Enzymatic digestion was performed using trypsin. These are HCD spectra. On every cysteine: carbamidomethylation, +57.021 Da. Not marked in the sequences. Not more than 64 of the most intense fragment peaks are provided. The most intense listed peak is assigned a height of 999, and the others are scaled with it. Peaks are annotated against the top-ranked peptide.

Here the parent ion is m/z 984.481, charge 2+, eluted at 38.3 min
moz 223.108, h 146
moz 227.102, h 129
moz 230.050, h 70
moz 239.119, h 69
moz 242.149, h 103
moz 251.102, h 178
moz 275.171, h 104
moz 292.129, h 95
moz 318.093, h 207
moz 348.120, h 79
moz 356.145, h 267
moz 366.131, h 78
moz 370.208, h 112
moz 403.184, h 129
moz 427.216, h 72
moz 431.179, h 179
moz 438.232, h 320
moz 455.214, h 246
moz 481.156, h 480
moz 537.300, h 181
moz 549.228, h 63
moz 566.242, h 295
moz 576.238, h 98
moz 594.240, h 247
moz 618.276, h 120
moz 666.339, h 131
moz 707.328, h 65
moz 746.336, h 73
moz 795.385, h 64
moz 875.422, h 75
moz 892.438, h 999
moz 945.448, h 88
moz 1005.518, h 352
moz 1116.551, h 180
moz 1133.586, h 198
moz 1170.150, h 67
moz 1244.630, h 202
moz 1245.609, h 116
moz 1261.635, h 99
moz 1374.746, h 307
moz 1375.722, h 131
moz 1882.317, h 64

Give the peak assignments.
275.171: y2
438.232: y3
537.300: y4
666.339: y5
795.385: y6
892.438: y7
1005.518: y8
1133.586: y9
1261.635: y10
1374.746: y11
251.102: b2
366.131: b3
481.156: b4
594.240: b5
707.328: b6
875.422: y7-NH3
1116.551: y9-NH3
1244.630: y10-NH3
348.120: b3-H2O
576.238: b5-H2O
945.448: b8-H2O
223.108: a2
566.242: a5
227.102: int PE
242.149: int LQ
292.129: int YQ
318.093: int SDD
356.145: int PEE
370.208: int LQQ
431.179: int SDDI
455.214: int PEEV
618.276: int PEEVY
746.336: int PEEVYQ

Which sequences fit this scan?
YSDDILQQLPEEVYQK
How sure: 99%